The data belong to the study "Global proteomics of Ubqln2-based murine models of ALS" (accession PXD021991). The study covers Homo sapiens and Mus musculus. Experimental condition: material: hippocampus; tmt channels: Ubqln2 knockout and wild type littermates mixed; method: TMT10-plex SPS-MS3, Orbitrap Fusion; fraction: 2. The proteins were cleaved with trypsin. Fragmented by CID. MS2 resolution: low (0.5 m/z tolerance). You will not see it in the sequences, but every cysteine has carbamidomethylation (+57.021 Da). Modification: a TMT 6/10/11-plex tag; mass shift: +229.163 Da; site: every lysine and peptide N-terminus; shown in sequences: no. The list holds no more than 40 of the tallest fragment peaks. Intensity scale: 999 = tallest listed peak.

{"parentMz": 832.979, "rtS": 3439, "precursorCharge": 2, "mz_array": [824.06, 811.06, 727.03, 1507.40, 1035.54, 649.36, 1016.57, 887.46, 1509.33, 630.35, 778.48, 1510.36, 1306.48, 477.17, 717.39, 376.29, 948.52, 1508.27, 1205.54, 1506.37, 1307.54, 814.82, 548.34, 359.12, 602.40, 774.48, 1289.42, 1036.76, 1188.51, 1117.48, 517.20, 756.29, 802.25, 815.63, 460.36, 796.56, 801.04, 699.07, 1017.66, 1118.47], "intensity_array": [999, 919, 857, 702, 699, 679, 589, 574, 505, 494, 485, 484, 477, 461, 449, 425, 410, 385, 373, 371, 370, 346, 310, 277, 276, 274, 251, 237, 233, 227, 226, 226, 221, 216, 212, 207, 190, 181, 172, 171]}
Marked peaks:
ion	m/z
y1+	376.29
y2+	477.17
y3+	548.34
y4+	649.36
y5+	778.48
y7+	948.52
y8+	1035.54
y10+	1205.54
b1+	359.12
b3+	517.20
b4+	630.35
b5+	717.39
b6+	774.48
b7+	887.46
b8+	1016.57
b9+	1117.48
b10+	1188.51
b6-H2O+	756.29
a4+	602.40
b2+ or y2-NH3+	460.36
precursor-H2O++	824.06
b8+ isotope	1017.66
b9+ isotope	1118.47
Suggested sequence: ETGLSGLETATK 99%
Modifications: only the fixed ones
Chemical formula: C66[13C]8H127N15[15N]2O25
Backbone bonds with an ion: 11 of 11
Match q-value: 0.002
Source protein: Oxidation resistance protein 1 (Oxr1, Q4KMM3)
Location: 404-415
Organism: Mus musculus
Specificity: one end was not made by the enzyme
Order taken from the database: none